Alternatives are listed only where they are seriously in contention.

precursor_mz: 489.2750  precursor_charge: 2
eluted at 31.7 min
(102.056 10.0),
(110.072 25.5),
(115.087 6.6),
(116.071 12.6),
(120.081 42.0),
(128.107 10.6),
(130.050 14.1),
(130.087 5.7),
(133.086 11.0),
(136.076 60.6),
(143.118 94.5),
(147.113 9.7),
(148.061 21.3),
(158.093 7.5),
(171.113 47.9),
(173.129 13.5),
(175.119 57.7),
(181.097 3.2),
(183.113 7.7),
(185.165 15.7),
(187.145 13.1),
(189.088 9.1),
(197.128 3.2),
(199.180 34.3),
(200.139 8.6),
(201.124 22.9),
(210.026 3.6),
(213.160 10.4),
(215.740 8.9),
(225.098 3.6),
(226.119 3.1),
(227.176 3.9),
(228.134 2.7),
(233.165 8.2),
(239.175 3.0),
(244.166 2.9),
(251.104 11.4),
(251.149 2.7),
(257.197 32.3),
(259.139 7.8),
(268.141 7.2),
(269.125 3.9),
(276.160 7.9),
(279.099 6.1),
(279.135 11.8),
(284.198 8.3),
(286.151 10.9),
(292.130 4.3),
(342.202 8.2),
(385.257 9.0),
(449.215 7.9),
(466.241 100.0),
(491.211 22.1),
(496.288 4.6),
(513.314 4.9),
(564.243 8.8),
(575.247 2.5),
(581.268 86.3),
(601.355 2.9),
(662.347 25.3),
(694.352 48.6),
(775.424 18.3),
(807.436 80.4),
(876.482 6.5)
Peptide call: AVLIDYQR
Match probability: 99%
Error: +1.3 ppm
Backbone bonds with an ion: 5 of 7
Measured neutral mass: 976.535 Da
Order not fixed by the main ion series: A1-V2, Y6-Q7
Peaks accounted for: 136.076 imm. Y | 143.118 a2 | 158.093 y1-NH3 | 171.113 b2 | 175.119 y1 | 185.165 internal-VL-CO | 199.180 internal-LI-CO | 213.160 internal-VL | 227.176 internal-LI | 251.104 internal-DY-CO | 279.099 internal-DY | 284.198 b3 | 286.151 y2-NH3 | 292.130 internal-YQ | 342.202 internal-LID | 449.215 y3-NH3 | 466.241 y3 | 564.243 y4-NH3 | 581.268 y4 | 694.352 y5 | 807.436 y6

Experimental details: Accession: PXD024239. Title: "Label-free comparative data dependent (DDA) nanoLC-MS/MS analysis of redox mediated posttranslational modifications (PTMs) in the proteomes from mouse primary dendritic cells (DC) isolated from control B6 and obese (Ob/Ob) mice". The sample originates from Mus musculus. Proteolytic enzyme: trypsin. Measured on Q Exactive HF.